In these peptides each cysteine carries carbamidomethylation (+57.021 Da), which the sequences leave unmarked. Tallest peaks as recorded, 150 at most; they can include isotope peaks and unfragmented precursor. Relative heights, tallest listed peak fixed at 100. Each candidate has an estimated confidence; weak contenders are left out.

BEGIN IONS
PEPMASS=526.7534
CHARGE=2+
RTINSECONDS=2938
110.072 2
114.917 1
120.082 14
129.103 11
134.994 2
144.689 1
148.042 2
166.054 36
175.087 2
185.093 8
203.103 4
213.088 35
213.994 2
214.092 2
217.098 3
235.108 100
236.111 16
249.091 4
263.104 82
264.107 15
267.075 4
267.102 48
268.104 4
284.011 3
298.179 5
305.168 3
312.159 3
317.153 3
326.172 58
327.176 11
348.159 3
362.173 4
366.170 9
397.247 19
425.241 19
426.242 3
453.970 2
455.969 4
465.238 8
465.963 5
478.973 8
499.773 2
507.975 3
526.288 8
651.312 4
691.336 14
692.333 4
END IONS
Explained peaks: 166.054 y1 | 267.102 y2 | 366.170 y3 | 691.336 y6 | 263.104 b2 | 362.173 b3 | 148.042 y1-18 | 203.103 y2-64 | 249.091 y2-18 | 348.159 y3-18 | 235.108 a2 | 185.093 int(PD-28) | 213.088 int(PD) | 312.159 int(VPD) | 326.172 int(PDI) | 425.241 int(VPDI) | 526.288 int(PDIVT) | 120.082 immonium F | 214.092 int(PD) M+1 | 236.111 a2 M+1 | 264.107 b2 M+1 | 268.104 y2 M+1 | 327.176 int(PDI) M+1 | 426.242 int(VPDI) M+1
Possible sequences:
#1 DFVPDIVTM[+15.9949] (prob. 99%)
Formula: C47H73N9O16S
Monoisotopic mass: 1051.4896 Da
Precursor error: +2.5 ppm
Measured neutral mass: 1051.492 Da

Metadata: Sample: Homo sapiens. The experiment used HCD for fragmentation.